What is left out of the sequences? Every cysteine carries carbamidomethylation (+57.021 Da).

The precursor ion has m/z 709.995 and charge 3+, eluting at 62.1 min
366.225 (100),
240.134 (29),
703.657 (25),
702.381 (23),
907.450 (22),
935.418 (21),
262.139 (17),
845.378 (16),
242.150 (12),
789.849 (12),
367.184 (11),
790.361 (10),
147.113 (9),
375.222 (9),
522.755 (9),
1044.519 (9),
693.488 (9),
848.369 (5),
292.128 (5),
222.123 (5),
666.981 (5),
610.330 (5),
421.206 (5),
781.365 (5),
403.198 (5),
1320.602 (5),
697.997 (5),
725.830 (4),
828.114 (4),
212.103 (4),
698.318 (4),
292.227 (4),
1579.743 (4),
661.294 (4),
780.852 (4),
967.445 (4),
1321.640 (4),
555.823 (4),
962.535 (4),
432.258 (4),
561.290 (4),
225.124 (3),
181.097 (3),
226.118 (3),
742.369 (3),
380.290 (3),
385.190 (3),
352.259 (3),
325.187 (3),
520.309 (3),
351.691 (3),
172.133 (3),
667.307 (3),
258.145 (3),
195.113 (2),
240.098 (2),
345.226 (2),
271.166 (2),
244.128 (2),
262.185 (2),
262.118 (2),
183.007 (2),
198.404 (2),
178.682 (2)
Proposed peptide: EKYQEEFEHFQQELDK at M+1 (fairly confident)
Modified residues: none | Molecular formula: C95H135N23O33 | Calculated monoisotopic mass: 2125.9593 Da | Taxon: Homo sapiens
Peak identities:
| m/z | ion |
|---|---|
| 147.11 | y1 |
| 240.13 | b2-H2O |
| 244.13 | y2-H2O |
| 258.15 | b2 |
| 262.14 | y2 |
| 292.13 | internal-YQ |
| 375.22 | y3 |
| 403.20 | b3-H2O |
| 421.21 | b3 |
| 522.76 | y8++ |
| 661.29 | b5-NH3 |
| 703.66 | precursor-H2O+++ |
| 742.37 | y6-H2O |
| 780.85 | y12-H2O++ |
| 789.85 | y12++ |
| 845.38 | y13-NH3++ |
| 907.45 | y7 |
| 935.42 | y14++ |
| 1044.52 | y8 |
| 1320.60 | y10 |

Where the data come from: Species sampled: Homo sapiens. Conditions of this sample: strain: U2OS; treatment: hydroxyurea; time: 2 h; extract: His10-SUMO-2 conjugate purification (denaturing). Protein cleavage by trypsin. Frag. method: HCD.